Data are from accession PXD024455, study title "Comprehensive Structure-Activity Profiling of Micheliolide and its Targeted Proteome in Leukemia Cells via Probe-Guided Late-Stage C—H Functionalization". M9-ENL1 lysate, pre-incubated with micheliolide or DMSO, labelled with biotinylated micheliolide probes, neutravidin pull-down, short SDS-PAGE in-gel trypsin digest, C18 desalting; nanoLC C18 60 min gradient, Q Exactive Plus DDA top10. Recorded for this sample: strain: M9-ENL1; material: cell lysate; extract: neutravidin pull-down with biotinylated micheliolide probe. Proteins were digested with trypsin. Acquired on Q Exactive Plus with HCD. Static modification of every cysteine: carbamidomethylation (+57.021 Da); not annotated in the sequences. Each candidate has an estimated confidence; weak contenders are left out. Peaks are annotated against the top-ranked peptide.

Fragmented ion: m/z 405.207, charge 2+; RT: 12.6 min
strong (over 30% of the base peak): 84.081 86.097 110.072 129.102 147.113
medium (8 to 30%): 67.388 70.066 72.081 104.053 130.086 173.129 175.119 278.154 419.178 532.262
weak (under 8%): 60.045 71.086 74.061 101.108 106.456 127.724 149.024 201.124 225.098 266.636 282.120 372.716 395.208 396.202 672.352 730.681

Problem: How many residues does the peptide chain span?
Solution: Length: 7 residues.

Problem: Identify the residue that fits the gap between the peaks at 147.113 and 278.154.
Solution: The gap equals 131.041 and corresponds to methionine (M), which has a residue mass of 131.040.

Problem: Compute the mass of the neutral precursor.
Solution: 808.399 Da, the result of (m/z minus 1.00728) times 2.

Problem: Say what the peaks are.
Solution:
y1 +K 147.113
y2 +M 278.154
y6 672.352
b2 +HS 225.098
b3 +G 282.120
b4 +H 419.178
b5 +L 532.262
b5^2 266.636
y1-H2O 129.102
y1-NH3 130.086
precursor-H2O^2 396.202
imm S 60.045
imm K-NH3 84.081
imm L/I 86.097
imm K 101.108
imm M 104.053
imm H 110.072

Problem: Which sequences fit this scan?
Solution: HSGHLMK - near certain, 99%

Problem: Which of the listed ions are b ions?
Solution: b2, b3, b4 and b5.

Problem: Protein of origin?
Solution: DNA-binding protein SATB1 (SATB1, Q01826), residues 59 to 65.

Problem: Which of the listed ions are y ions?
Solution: y1, y2 and y6.